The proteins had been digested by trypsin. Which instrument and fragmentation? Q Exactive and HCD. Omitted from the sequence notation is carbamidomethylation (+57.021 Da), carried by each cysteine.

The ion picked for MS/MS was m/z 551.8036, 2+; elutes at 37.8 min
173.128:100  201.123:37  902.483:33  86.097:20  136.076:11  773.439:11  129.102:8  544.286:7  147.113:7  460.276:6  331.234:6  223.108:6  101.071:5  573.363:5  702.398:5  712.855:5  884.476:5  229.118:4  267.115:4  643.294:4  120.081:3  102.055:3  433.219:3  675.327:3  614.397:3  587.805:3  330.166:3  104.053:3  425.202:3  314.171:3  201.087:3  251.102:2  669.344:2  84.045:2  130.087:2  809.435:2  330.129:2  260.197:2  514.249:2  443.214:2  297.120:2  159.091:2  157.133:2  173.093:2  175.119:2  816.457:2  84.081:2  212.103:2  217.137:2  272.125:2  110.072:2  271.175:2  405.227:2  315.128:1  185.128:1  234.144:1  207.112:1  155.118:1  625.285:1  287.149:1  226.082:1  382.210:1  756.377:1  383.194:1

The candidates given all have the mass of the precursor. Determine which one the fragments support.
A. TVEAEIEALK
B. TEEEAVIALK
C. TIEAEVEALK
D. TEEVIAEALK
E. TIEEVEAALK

Option: A; peptide: TVEAEIEALK. Matching the b and y ions to the spectrum gives 10 for A, 3 for B, 4 for C, 4 for D and 3 for E.

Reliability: near certain, 99%
Matched peaks:
y1 +K: 147.11
y2 +L: 260.20
y3 +A: 331.23
y4 +E: 460.28
y5 +I: 573.36
y6 +E: 702.40
y7 +A: 773.44
y8 +E: 902.48
b2 +TV: 201.12
b3 +E: 330.17
y1-H2O: 129.10
y1-NH3: 130.09
y8-H2O: 884.48
b4-H2O: 383.19
a2: 173.13
int. AL-CO: 157.13
int. EA-CO: 173.09
int. AL: 185.13
int. EA: 201.09
int. VE: 229.12
int. AEI: 314.17
int. EAE: 330.13
int. EAEI: 443.21
imm E-H2O: 84.05
imm K-NH3: 84.08
imm L/I: 86.10
imm E: 102.06